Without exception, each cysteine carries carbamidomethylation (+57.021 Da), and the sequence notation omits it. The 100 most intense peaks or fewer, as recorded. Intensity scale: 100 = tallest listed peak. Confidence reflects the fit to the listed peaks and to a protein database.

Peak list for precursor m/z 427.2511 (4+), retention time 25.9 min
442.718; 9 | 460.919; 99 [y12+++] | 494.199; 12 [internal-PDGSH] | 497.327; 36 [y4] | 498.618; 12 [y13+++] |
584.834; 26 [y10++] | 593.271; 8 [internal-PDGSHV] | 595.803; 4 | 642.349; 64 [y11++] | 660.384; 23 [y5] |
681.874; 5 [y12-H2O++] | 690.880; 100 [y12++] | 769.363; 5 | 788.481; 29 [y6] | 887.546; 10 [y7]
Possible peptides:
- VLLPDGSHVKYPKPR, confident
Chemical formula: C79H128N22O20
Error: +4.5 ppm
Backbone bonds with an ion: 8 of 14
Precursor neutral mass: 1704.975 Da
Residues the ladder does not order: V1-L2, G6-H8, P12-R15

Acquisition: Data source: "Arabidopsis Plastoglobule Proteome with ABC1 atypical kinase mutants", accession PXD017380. Taxon: Arabidopsis thaliana. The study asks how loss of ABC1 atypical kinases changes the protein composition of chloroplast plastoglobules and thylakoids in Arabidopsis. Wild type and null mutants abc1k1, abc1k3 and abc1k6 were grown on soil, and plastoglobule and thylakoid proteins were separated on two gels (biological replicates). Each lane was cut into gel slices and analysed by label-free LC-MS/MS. The sample: strain: Col-0; time: 2.5 weeks growth; medium: soil, 16 hour photoperiod. Digestion was done with trypsin. Analysis was carried out on Q Exactive.